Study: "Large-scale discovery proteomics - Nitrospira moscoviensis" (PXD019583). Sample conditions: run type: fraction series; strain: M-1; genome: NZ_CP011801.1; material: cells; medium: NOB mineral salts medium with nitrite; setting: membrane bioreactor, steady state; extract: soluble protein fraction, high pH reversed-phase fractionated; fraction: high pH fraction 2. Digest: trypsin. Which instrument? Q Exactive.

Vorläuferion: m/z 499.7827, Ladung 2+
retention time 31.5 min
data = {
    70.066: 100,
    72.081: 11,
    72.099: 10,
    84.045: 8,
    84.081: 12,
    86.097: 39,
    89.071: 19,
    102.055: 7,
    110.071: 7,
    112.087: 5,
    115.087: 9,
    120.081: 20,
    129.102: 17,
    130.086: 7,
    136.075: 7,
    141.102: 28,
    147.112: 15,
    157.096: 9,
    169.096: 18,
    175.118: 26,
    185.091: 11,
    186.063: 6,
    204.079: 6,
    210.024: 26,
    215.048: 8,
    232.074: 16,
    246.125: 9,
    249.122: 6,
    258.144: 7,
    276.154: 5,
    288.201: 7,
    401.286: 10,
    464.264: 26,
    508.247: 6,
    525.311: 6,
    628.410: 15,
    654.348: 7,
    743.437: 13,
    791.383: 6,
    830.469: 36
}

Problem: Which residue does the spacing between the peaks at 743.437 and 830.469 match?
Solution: The residue mass of serine (S) is 87.032, which matches the gap of 87.032.

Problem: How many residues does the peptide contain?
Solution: The peptide has 9 residues.

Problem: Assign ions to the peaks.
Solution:
70.066	imm(P)
86.097	imm(L/I)
830.469	y7
141.102	a2
175.118	y1
464.264	y8^2
169.096	b2
628.410	y5
743.437	y6
185.091	internal PS
72.081	imm(V)
401.286	y3
157.096	internal PS-28
84.045	imm(Q-17)
288.201	y2
112.087	imm(R-17)

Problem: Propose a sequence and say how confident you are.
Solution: APSDQVLIR
P(correct): 99%

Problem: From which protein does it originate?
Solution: Coproporphyrinogen III oxidase (hemY, A0A0K2G9A8), residues 366 to 374.

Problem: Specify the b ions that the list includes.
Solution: b2.